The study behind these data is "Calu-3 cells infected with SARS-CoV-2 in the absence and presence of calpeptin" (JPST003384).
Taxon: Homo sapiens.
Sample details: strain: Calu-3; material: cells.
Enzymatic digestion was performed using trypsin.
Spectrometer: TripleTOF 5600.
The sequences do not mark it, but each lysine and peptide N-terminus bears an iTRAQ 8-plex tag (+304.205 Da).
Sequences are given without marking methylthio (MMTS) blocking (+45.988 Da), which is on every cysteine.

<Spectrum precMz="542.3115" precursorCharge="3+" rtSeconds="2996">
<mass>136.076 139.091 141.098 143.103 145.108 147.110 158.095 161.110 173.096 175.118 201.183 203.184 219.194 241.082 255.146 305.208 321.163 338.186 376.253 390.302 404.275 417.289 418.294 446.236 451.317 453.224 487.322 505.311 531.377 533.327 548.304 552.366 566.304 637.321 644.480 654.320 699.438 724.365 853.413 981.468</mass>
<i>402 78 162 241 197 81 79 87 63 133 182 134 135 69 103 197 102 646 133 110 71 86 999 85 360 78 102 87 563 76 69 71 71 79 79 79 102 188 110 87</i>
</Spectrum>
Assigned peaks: y1 175.118, y2 338.186, y4 566.304, y5 637.321, y6 724.365, y7 853.413, y8 981.468, b1 418.294, b2 531.377, y1-NH3 158.095, a1 390.302, Imm-Y 136.076
Candidate sequences:
1. IIIQESALDYR - 99%
PTMs: only the fixed ones
Chemical formula: C66[13C]7H121N18[15N]O22
Calculated mass: 1623.9139 Da
Error: -0.7 ppm
Intensity explained: 51%
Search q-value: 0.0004
Protein match: Golgi apparatus protein 1 (GLG1, Q92896)
Location: 990-1000
Order not shown by the fragments: L8-D9